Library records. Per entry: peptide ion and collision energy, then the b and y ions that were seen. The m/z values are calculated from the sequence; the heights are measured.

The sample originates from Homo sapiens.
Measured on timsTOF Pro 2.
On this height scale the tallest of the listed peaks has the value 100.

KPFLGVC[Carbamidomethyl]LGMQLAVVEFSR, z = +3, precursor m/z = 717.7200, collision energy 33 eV
409.219,48 [y3]
637.330,100 [y5]
736.399,65 [y6]
802.428,67 [b7]
807.436,35 [y7]
807.449,51 [b15++]
920.520,44 [y8]

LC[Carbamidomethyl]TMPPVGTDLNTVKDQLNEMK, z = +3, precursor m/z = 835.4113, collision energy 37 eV
274.122,52 [b2]
278.153,59 [y2]
375.170,67 [b3]
506.210,74 [b4]
521.239,16 [y4]
603.263,36 [b5]
603.313,39 [y10++]
716.877,68 [y12++]
799.384,12 [b7]
814.413,37 [b15++]
853.425,55 [y15++]
877.408,28 [y7]
902.959,46 [y16++]
951.485,53 [y17++]
992.498,52 [b18++]
1000.012,100 [y18++]
1005.503,14 [y8]
1065.532,35 [y19++]
1116.056,76 [y20++]
1179.561,18 [b21++]
1196.071,25 [y21++]
1319.662,17 [y11]
1400.655,23 [b13]

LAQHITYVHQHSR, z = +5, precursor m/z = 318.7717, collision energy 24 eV
262.151,24 [y2]
332.667,56 [y5++]
382.202,77 [y6++]
399.210,43 [y3]
450.246,35 [b4]
514.257,35 [y8++]
527.268,68 [y4]
570.799,50 [y9++]
664.327,100 [y5]
763.396,46 [y6]
926.459,32 [y7]
1027.507,62 [y8]

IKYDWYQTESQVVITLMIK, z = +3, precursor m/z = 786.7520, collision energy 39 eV
391.237,41 [y3]
405.250,38 [b3]
458.799,41 [y8++]
499.243,41 [b7++]
504.321,38 [y4]
520.277,34 [b4]
522.828,39 [y9++]
549.766,34 [b8++]
605.369,100 [y5]
614.288,43 [b9++]
706.356,38 [b5]
718.453,43 [y6]
721.833,4 [b11++]
745.418,14 [y13++]
817.522,59 [y7]
820.901,17 [b13++]
869.419,66 [b6]
877.443,49 [b14++]
916.590,32 [y8]
919.990,45 [y15++]
997.478,21 [b7]
1044.649,15 [y9]
1059.035,45 [y17++]
1098.526,28 [b8]
1131.681,30 [y10]
1227.568,4 [b9]
1260.723,9 [y11]
1361.771,19 [y12]
1442.659,13 [b11]